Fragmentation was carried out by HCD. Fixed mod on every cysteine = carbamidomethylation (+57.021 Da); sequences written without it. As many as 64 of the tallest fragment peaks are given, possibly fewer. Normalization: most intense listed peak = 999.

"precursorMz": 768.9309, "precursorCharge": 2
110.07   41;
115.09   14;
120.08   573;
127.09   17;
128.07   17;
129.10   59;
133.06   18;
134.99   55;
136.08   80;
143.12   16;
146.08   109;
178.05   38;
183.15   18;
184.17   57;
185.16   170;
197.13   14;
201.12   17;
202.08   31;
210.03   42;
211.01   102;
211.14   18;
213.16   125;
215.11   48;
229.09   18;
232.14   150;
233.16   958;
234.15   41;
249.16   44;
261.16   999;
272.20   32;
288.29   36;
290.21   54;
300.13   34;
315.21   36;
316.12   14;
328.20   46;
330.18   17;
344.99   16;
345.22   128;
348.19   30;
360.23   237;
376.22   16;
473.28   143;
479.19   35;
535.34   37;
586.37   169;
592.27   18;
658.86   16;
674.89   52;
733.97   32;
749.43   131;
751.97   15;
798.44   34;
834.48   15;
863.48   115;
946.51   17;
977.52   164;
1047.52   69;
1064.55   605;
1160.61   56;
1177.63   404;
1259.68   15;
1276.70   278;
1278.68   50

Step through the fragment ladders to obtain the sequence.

For precursor m/z 768.9309 and charge 2+: neutral mass 1535.847 Da.

Start at 19.018 (water plus a proton) and follow the y series from the C-terminus:
y2 232.14: +213.12 = tentatively G + R, or N + V, order unknown
y3 345.22: +113.08 = L/I
y4 473.28: +128.06 = Q
y5 586.37: +113.09 = L/I
y6 749.43: +163.06 = Y
y7 863.48: +114.05 = N
y8 977.52: +114.04 = N
y9 1064.55: +87.03 = S
y10 1177.63: +113.08 = L/I
y11 1276.70: +99.07 = V
The last y ion falls 260.15 short of MH+, which corresponds to tentatively F + L/I, order unknown

Reading the b ions from the N-terminus, with a proton (1.007) as the start:
b2 261.16: +260.15 = tentatively F + L/I, order unknown
b3 360.23: +99.07 = V

Result: [260.15]VLSNNYLQL[213.12], incomplete where a mass is shown. L stands for leucine or isoleucine, which have the same mass.

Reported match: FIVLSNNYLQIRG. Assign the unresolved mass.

260.15: FI, 260.152 by calculation
213.12: RG, 213.123 by calculation
Peptide mass: 1535.846 Da (calculated).

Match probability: 99%
Labelled peaks: imm(F) 120.08, imm(Y) 136.08, int IV-CO 185.16, int LS 201.12, int SN 202.08, int IV 213.16, y2-NH3 215.11, int NN 229.09, y2 232.14, a2 233.16, b2 261.16, int SNN 316.12, y3-NH3 328.20, y3 345.22, b3 360.23, y4 473.28, int SNNY 479.19, y5 586.37, y6 749.43, y7 863.48, y8 977.52, y9-NH3 1047.52, y9 1064.55, y10-NH3 1160.61, y10 1177.63, y11-NH3 1259.68, y11 1276.70